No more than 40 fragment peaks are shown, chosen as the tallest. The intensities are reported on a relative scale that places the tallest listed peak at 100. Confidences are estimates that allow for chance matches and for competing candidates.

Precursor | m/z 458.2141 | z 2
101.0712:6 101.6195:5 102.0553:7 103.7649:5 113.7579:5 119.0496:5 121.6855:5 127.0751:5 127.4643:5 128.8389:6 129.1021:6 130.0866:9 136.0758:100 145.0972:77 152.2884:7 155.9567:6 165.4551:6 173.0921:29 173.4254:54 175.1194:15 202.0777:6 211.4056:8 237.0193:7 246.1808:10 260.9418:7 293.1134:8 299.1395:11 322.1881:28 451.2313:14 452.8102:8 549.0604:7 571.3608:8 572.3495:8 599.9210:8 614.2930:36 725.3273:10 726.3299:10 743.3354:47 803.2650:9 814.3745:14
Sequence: ATEYEFR 0.95
PTMs: none
Backbone bonds with an ion: 5 of 6
Termini: one end was not made by the enzyme
Peak assignments: 136.0758 -> imm Y, 145.0972 -> a2+, 743.3354 -> y5+, 614.2930 -> y4+, 173.0921 -> b2+, 322.1881 -> y2+, 175.1194 -> y1+, 451.2313 -> y3+, 299.1395 -> y4-NH3++, 725.3273 -> y5-H2O+, 293.1134 -> int EY, 102.0553 -> imm E

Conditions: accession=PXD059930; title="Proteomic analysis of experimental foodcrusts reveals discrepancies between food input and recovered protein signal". Enzymatic digestion was performed using trypsin. Instrument: Orbitrap Fusion, HCD.